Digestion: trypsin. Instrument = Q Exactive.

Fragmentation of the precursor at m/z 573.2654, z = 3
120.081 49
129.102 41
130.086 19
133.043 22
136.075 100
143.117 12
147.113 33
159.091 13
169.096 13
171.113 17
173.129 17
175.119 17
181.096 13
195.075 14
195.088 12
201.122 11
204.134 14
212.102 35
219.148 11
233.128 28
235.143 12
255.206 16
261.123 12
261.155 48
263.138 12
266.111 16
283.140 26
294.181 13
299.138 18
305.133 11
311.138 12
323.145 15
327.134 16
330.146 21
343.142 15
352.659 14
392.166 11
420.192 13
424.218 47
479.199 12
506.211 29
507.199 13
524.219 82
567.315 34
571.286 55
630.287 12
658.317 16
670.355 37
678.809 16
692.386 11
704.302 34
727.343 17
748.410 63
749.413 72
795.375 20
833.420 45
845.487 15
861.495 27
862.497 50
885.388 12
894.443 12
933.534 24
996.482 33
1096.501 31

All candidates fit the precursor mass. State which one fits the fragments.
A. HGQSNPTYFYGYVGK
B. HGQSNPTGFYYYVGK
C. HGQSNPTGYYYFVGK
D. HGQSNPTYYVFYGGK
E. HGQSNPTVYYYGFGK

D, namely HGQSNPTYYVFYGGK. Matched fragment ions of the b and y series: 9 for A, 7 for B, 7 for C, 13 for D and 8 for E.

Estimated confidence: 0.90
Marked peaks: 120.081: immonium F, 129.102: y1-H2O, 130.086: y1-NH3, 136.075: immonium Y, 147.113: y1, 195.088: b2, 204.134: y2, 212.102: internal NP, 235.143: internal YV-CO, 261.155: y3, 263.138: internal YV, 299.138: internal YY-CO, 305.133: b3-H2O, 311.138: b6 2+, 323.145: b3, 327.134: internal YY, 352.659: b7-H2O 2+, 392.166: b4-H2O, 424.218: y4, 506.211: b5-H2O, 524.219: b5, 571.286: y5, 670.355: y6, 704.302: b7-H2O, 833.420: y7, 885.388: b8, 996.482: y8